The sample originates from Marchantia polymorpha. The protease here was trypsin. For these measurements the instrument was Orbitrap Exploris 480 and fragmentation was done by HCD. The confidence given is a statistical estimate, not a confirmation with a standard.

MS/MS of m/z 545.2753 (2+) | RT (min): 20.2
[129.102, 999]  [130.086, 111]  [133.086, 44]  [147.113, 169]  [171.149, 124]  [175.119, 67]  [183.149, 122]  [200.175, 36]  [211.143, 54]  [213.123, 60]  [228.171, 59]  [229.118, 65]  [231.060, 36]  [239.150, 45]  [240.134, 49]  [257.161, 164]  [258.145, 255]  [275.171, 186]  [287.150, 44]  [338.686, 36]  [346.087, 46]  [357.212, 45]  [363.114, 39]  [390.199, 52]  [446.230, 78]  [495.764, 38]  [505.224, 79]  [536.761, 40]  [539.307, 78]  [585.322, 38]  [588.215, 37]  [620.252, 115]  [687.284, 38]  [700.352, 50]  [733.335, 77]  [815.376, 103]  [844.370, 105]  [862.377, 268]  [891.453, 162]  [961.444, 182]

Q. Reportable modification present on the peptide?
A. No, nothing to report.

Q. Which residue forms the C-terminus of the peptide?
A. That is lysine (K).

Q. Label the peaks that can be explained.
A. y1-H2O (129.10), y7 (862.38), y2-NH3 (258.15), y2 (275.17), y8 (961.44), y1 (147.11), y2-H2O (257.16), y5 (620.25), y1-NH3 (130.09), y7-H2O (844.37), b7 (815.38), y4 (505.22), y6 (733.34), int. VE (229.12), b2 (228.17), b2-NH3 (211.14), y3 (390.20), b6 (700.35), int. DDD (346.09), b3 (357.21), precursor-NH3++ (536.76), b5 (585.32), a2 (200.18), int. DD (231.06)

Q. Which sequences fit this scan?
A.
1. KVEIDDDQK: 99%

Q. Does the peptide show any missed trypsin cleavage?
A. The chain stayed uncut after K1, which makes 1.